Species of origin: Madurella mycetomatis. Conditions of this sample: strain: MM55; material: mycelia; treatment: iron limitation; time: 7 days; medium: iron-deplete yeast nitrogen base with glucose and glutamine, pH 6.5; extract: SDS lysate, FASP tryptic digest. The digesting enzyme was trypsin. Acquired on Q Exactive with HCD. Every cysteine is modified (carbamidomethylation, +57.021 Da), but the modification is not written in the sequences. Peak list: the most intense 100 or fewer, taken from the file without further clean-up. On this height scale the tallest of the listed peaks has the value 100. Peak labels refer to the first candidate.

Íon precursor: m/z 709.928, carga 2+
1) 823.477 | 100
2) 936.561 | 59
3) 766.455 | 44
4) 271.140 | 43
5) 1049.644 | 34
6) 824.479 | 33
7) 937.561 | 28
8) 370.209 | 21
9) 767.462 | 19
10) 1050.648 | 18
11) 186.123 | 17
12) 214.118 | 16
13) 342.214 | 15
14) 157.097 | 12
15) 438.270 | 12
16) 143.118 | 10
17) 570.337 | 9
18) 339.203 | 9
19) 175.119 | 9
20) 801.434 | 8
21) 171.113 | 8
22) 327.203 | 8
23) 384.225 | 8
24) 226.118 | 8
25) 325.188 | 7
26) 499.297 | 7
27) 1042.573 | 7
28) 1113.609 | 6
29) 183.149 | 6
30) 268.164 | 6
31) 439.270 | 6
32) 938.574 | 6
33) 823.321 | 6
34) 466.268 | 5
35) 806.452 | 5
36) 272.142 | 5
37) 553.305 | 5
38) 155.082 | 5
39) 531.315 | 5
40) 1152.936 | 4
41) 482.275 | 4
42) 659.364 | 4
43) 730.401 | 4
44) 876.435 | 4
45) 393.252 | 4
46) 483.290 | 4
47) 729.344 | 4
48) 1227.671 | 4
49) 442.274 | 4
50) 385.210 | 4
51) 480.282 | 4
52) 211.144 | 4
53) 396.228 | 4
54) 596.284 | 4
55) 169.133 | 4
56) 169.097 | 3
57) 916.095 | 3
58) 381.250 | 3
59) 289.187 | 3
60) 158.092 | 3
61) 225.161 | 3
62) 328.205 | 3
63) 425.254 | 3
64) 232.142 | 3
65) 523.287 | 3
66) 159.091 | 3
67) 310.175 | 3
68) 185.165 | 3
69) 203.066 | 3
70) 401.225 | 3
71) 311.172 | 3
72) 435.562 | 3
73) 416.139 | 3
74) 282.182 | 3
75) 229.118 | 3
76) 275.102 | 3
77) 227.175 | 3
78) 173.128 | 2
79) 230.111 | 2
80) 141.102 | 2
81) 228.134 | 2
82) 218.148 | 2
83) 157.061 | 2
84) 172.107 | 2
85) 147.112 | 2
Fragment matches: internal LG-CO (143.118), internal GP (155.082), b2 (157.097), y1-NH3 (158.092), internal LG (171.113), y1 (175.119), internal PL-CO (183.149), internal VN-CO (186.123), internal PL (211.144), internal VN (214.118), internal AGP (226.118), internal LL (227.175), internal VAG (228.134), y2 (232.142), internal LGP (268.164), b3 (271.140), b3 isotope (272.142), internal GPVA (325.188), internal NVL (327.203), internal NVL isotope (328.205), internal AGPL (339.203), a4 (342.214), b4 (370.209), internal LLGP (381.250), y4-NH3 (425.254), y4 (442.274), b5-NH3 (466.268), y5-NH3 (482.275), b5 (483.290), y5 (499.297), y6-NH3 (553.305), y6 (570.337), y8 (766.455), y8 isotope (767.462), y9-NH3 (806.452), y9 (823.477), y9 isotope (824.479), y10 (936.561), y10 isotope (937.561), y11 (1049.644), y11 isotope (1050.648)
Suggested sequence: GVNVLLGPVAGPLGR
Certainty: high
Other contenders: n/a
Chemical formula: C64H111N19O17
Explained intensity: 78%
Backbone bonds with an ion: 11 of 14
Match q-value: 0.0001
Taxon: Madurella mycetomatis
Observed mass: 1417.841 Da